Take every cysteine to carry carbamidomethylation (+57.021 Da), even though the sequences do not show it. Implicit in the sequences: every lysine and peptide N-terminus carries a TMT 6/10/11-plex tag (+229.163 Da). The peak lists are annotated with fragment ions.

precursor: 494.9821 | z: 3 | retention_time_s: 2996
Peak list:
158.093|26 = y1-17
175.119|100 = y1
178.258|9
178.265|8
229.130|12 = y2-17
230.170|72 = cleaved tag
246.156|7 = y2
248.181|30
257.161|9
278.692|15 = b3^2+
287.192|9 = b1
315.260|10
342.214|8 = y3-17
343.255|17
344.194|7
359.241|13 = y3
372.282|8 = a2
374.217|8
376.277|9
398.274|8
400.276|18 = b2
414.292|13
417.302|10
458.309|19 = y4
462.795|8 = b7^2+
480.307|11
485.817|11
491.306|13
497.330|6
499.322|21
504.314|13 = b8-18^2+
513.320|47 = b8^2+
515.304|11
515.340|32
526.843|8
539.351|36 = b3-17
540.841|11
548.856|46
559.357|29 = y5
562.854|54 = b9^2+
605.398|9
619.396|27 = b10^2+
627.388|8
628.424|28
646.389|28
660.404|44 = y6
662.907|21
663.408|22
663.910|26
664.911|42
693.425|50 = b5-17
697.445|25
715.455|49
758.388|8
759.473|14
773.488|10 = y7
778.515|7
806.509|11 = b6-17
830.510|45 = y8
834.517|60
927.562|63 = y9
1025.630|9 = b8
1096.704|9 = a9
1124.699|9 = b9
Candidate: GIRPGLTTVLAR
Reliability: near certain, 99%
PTMs: only the fixed ones | Formula: C63[13C]4H120N19[15N]O17 | Calculated mass: 1481.9245 Da | Precursor error: -0.0 ppm

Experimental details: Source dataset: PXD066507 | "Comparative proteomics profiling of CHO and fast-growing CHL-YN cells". The material is from Cricetulus griseus. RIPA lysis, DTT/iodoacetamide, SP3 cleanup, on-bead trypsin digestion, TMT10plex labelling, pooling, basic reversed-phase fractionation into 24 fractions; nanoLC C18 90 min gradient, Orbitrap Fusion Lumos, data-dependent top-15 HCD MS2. Sample conditions: tmt channels: CHO-K1-IgG cells, CHL-YN-IgG cells, lung tissue (triplicates); fraction: 12. Proteolytic enzyme: trypsin. How were the spectra acquired? On Orbitrap Fusion Lumos, using HCD.